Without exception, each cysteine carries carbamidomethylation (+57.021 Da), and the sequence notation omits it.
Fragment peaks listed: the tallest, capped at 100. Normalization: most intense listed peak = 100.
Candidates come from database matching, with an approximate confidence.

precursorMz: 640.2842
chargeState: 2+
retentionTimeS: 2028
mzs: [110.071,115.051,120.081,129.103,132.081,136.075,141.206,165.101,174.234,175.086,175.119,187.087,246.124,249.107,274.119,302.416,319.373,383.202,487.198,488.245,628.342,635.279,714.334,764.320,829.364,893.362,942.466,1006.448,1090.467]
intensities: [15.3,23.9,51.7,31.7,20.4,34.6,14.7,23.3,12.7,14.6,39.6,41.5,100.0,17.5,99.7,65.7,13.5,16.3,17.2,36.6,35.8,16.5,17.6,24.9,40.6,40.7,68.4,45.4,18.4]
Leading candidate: SWIEEM(ox)PSER
ID confidence: secure, 99%
PTMs: oxidation on M6 | Monoisotopic mass: 1278.5551 Da | Precursor mass error: -0.9 ppm | Order taken from the database: S1-W2, P7-E9
Peaks accounted for:
- 175.119: y1
- 246.124: a2
- 274.119: b2
- 488.245: y4
- 635.279: y5
- 764.320: y6
- 829.364: y7-64
- 893.362: y7
- 1006.448: y8

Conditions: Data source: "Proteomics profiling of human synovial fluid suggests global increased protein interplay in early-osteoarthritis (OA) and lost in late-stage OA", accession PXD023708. Origin (species): Homo sapiens. Sample details: material: synovial fluid; clinical group: knee osteoarthritis. Peptides were produced with trypsin as the protease. The instrument in this experiment was Q Exactive HF-X; ions were fragmented by HCD.